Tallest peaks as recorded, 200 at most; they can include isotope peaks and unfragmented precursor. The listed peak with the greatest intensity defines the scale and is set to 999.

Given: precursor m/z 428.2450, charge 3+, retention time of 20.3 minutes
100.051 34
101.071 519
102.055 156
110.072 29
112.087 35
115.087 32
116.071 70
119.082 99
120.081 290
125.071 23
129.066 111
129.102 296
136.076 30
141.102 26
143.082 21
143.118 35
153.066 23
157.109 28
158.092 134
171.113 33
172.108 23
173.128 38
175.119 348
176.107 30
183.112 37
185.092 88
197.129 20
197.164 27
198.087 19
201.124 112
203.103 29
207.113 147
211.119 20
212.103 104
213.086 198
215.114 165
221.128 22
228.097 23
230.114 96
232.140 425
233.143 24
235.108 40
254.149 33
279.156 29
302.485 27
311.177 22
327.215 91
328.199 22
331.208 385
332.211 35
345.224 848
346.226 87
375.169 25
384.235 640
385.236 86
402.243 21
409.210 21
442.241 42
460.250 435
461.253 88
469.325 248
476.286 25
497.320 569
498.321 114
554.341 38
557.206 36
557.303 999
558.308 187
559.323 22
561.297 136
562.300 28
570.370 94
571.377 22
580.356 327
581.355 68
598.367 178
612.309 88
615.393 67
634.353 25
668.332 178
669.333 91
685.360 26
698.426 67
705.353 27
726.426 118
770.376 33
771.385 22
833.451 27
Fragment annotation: y(1) +R 175.119, y(2) +G 232.140, y(3) +I 345.224, y(4) +D 460.250, y(5) +P 557.303, y(5)(2+) 279.156, y(6) +Q 685.360, b(3) +RAV 327.215, b(4) +G 384.235, b(5) +L 497.320, b(6) +T 598.367, b(7) +Q 726.426, y(1)-H2O 157.109, y(1)-NH3 158.092, y(2)-NH3 215.114, y(3)-NH3 328.199, y(4)-H2O 442.241, y(6)-NH3 668.332, b(2)-NH3 211.119, b(6)-H2O 580.356, a(5) 469.325, a(6) 570.370, a(7) 698.426, internal AV-CO 143.118, internal AV 171.113, internal PD-CO 185.092, internal TQ-H2O 212.103, internal PD 213.086, internal TQ 230.114, Imm-Q 101.071, Imm-R-NH3 112.087, y(2) iso1 233.143, y(3) iso1 346.226, b(4) iso1 385.236, y(4) iso1 461.253, b(5) iso1 498.321, y(5) iso1 558.308, a(6) iso1 571.377, b(6)-H2O iso1 581.355, y(6)-NH3 iso1 669.333
Peptide call: RAVGLTQPDIGR, low, 50% / RAVGITQPDIGR, low, 50%
The sequence fits with Ile and with Leu.
Likely co-fragmented peptide: KLSFTGSTEVGR [z=3] - y(3) 331.208, b(4) 476.286, y(5) 561.297, b(6) 634.353, y(7) 705.353

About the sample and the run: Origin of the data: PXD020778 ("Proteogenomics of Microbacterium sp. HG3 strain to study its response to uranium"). The sample material stems from Microbacterium sp. Experimental condition: strain: HG3. Digestion protease: trypsin. Data were collected on Q Exactive HF.